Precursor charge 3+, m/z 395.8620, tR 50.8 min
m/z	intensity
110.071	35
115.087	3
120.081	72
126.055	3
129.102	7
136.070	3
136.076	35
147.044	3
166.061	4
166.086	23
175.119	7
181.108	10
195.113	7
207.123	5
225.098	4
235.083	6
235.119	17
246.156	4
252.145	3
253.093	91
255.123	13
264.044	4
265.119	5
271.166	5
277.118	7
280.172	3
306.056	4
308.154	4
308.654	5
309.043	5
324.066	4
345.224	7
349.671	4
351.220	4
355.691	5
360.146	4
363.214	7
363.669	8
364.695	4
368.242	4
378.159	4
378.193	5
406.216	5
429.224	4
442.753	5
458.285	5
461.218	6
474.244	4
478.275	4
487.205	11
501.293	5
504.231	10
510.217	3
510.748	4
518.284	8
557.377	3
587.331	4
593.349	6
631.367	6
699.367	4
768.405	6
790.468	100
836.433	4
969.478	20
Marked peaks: {"110.071": "immonium H", "120.081": "immonium F", "136.076": "immonium Y", "166.086": "y1", "207.123": "int(PH-28)", "225.098": "a2", "235.083": "b2-18", "235.119": "int(PH)", "253.093": "b2", "277.118": "y2-18", "308.154": "b5^2", "355.691": "b6-18^2", "363.214": "int(PHK)", "364.695": "b6^2", "487.205": "b4", "510.748": "b8^2", "699.367": "y5", "768.405": "int(PHKIYE)", "836.433": "y6"}
Putative peptide: HDPHKIYEF
Conf.: 0.99
Mods: none; Chemical formula: C56H76N14O15; Theoretical neutral mass: 1184.5615 Da; Error: +2.3 ppm; Cleavages seen: 6 of 8; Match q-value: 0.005; Organism: Homo sapiens

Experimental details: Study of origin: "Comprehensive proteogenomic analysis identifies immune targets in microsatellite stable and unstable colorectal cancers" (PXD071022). The sample is from Homo sapiens. Experimental condition: material: primary tumor tissue (colon); clinical group: colorectal adenocarcinoma; extract: HLA class I peptides (W6/32 immunoprecipitation). Take into account that no protease digestion was applied to these peptides. The experiment used Orbitrap Ascend as its mass spectrometer.